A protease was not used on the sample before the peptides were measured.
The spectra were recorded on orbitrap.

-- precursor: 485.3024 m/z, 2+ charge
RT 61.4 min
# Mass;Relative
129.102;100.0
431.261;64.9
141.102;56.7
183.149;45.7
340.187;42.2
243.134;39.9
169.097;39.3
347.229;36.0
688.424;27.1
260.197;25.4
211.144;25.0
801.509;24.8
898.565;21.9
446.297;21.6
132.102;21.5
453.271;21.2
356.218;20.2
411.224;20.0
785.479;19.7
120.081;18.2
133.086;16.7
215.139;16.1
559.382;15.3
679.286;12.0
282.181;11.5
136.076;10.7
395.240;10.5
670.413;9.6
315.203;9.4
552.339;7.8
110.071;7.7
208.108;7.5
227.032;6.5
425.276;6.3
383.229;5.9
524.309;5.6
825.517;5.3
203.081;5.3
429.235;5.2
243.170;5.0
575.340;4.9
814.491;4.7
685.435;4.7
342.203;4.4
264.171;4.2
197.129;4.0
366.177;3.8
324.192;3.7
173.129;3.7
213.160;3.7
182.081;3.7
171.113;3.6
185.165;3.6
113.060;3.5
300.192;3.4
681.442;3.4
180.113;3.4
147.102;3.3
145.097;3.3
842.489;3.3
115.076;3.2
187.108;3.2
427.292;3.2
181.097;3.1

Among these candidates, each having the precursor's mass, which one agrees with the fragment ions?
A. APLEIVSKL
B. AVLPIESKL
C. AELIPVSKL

(A)

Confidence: 0.99
Explained peaks: {"y1": 132.102, "y2": 260.197, "y3": 347.229, "y4": 446.297, "y5": 559.382, "y6": 688.424, "y7": 801.509, "y8": 898.565, "b2": 169.097, "b3": 282.181, "b4": 411.224, "b5": 524.309, "y2-17": 243.170, "y4-17^2": 215.139, "y6-18": 670.413, "b3-18": 264.171, "a2": 141.102, "a4": 383.229, "IVS internal": 300.192, "VSK internal": 315.203, "EIV-18 internal": 324.192, "PLE internal": 340.187, "EIV internal": 342.203, "LEI internal": 356.218, "EIVS internal": 429.235, "PLEI internal": 453.271, "PLEIV internal": 552.339}